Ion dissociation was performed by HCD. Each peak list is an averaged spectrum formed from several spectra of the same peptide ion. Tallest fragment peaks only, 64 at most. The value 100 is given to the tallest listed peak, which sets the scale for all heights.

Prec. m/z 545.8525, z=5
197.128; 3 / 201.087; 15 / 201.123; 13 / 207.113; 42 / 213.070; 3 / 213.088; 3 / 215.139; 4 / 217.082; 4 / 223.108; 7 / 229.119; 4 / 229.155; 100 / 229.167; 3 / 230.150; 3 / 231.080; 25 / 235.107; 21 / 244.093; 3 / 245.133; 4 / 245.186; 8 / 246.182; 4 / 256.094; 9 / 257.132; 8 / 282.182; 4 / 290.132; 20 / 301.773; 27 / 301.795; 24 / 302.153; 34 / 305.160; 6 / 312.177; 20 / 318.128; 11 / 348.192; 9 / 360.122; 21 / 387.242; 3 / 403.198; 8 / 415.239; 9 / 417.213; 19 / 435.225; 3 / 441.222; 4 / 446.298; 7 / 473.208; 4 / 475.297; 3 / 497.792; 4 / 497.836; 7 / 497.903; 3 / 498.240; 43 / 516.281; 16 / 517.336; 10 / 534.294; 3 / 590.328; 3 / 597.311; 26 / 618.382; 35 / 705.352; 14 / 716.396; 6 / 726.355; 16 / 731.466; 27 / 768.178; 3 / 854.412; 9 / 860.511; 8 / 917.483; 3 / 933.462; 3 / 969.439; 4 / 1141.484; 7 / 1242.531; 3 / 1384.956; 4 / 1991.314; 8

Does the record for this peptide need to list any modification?
Nope.

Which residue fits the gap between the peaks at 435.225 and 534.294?
The distance between the peaks is 99.069, which fits the residue mass of valine (V), 99.068.

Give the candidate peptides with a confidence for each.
{"SFISVIAGGFGTDGSSTGDDQEVGEHR": "99%"}

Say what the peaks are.
498.240 y4+, 207.113 a2+, 597.311 y5+, 235.107 b2+, 312.177 y2+, 417.213 b4-H2O+, 726.355 y6+, 516.281 b5-H2O+, 854.412 y7+, 348.192 b3+, 1141.484 y10+, 969.439 y8+, 441.222 y3+, 534.294 b5+, 435.225 b4+, 1242.531 y11+

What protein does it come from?
NAD(P) transhydrogenase subunit beta (pntB, P0AB67), residues 266 to 292.